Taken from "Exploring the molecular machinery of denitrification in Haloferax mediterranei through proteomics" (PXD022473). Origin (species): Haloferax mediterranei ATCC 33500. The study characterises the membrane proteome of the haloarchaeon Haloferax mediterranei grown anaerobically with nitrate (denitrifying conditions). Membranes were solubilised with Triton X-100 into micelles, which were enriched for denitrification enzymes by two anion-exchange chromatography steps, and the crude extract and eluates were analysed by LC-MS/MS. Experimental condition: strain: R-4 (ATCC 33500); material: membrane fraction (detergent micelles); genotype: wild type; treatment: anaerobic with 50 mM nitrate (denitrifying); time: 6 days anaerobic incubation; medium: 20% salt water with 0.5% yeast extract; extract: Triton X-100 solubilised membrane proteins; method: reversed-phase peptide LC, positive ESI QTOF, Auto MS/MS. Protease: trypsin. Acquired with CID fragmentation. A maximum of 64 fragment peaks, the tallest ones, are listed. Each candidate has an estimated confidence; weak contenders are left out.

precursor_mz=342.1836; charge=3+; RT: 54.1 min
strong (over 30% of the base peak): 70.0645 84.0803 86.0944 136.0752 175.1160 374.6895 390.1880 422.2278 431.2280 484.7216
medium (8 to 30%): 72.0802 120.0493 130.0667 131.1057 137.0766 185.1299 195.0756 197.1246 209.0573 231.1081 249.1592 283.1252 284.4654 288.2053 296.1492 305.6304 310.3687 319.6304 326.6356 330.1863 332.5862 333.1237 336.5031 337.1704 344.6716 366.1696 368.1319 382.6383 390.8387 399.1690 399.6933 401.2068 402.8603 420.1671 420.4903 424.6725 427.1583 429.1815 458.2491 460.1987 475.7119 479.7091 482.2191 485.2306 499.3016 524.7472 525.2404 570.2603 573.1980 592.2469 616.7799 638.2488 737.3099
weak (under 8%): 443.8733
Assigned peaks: {"70.0645": "imm P", "72.0802": "imm V", "86.0944": "imm L/I", "136.0752": "imm Y", "137.0766": "imm Y isotope", "175.1160": "y1+", "249.1592": "a2+", "288.2053": "y2+", "336.5031": "precursor-NH3+++", "366.1696": "y6-NH3++", "374.6895": "y6++", "422.2278": "y7-H2O++", "431.2280": "y7++", "638.2488": "b5+", "737.3099": "b6+"}
Suggested sequence: YLPPEVLR plus a potassium ion in place of a proton (+37.956 Da), site not determined (0.85); else anything else (0.15)
Neutral mass: 1023.529 Da